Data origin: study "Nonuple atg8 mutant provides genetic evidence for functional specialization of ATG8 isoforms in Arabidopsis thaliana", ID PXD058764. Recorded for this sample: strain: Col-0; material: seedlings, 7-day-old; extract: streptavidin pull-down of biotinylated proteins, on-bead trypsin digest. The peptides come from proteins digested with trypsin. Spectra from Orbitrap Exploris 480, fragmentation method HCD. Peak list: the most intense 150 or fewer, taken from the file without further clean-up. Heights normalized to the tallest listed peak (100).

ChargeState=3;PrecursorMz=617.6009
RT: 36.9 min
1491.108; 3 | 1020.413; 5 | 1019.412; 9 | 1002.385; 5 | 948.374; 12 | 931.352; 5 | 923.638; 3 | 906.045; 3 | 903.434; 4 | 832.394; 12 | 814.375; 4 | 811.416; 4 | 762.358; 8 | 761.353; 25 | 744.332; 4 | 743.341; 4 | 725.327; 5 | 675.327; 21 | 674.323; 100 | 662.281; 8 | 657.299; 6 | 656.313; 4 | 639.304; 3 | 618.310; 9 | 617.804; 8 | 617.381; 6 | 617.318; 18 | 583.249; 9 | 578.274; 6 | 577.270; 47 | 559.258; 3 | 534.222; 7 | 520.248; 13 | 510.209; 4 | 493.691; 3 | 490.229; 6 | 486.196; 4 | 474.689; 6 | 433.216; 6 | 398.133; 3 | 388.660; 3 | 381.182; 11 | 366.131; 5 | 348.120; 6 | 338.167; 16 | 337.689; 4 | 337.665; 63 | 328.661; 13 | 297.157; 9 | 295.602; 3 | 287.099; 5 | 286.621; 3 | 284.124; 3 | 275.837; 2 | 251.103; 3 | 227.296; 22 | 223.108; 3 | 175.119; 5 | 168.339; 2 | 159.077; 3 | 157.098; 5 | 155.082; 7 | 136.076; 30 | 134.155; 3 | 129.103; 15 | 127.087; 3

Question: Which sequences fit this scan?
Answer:
1. YSDPAQNGDAASPGSGSNR, probability 0.99

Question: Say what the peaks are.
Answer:
127.087 → PG-CO internal
136.076 → immonium Y
155.082 → PG internal
159.077 → AS internal
175.119 → y1
223.108 → a2
251.103 → b2
284.124 → DPA internal
287.099 → NGD internal
297.157 → PAQ internal
328.661 → y7-H2O++
337.665 → y7++
338.167 → y7++ 13C
348.120 → b3-H2O
366.131 → b3
381.182 → y8++
433.216 → y4
520.248 → y5
534.222 → b5
559.258 → y6-H2O
577.270 → y6
578.274 → y6 13C
583.249 → PAQNGD internal
656.313 → y7-H2O
657.299 → y7-NH3
662.281 → b6
674.323 → y7
675.327 → y7 13C
743.341 → y16++
744.332 → y8-NH3
761.353 → y8
762.358 → y8 13C
832.394 → y9
903.434 → y10
931.352 → b9-NH3
948.374 → b9
1002.385 → b10-NH3
1019.412 → b10
1020.413 → b10 13C

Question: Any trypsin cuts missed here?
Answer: Zero missed sites.

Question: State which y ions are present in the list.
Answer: y1, y4, y5, y6, y7, y8, y9, y10 and y16.

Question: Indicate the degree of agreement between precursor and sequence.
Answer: The error is -1.0 ppm, given a calculated m/z of 617.6015.